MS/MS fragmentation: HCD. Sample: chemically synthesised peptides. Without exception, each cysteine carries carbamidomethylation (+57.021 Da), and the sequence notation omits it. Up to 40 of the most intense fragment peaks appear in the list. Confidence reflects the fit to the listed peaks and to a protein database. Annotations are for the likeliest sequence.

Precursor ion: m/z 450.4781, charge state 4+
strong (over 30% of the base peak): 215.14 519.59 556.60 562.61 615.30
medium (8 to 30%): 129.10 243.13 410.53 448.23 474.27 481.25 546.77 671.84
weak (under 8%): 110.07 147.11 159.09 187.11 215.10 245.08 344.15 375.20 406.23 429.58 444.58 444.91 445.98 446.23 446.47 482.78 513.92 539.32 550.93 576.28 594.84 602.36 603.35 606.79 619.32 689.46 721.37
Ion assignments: 147.11 [y1 +K], 375.20 [y3 +NN], 474.27 [y4 +V], 602.36 [y5 +K], 546.77 [y9^2+], 615.30 [y10^2+ +H], 410.53 [y10^3+], 671.84 [y11^2+ +L], 448.23 [y11^3+], 721.37 [y12^2+ +V], 481.25 [y12^3+], 519.59 [y13^3+ +D], 562.61 [y14^3+ +E], 243.13 [b2 +LE], 129.10 [y1-H2O], 606.79 [y10-NH3^2+], 215.14 [a2], 445.98 [prec-H2O^4+], 446.23 [prec-NH3^4+], 187.11 [int DV-CO], 215.10 [int DV], 245.08 [int ED], 344.15 [int EDV], 110.07 [immonium H], 159.09 [immonium W], 446.47 [prec-NH3^4+ isotope]
Leading candidate: LEDVLHGCSWKVNNK
Est. probability: 99%
Other contenders: none close
Mods: only the fixed ones | Elemental formula: C78H123N23O24S | Calculated monoisotopic mass: 1797.8832 Da | Explained intensity: 74% | Bonds covered: 10 of 14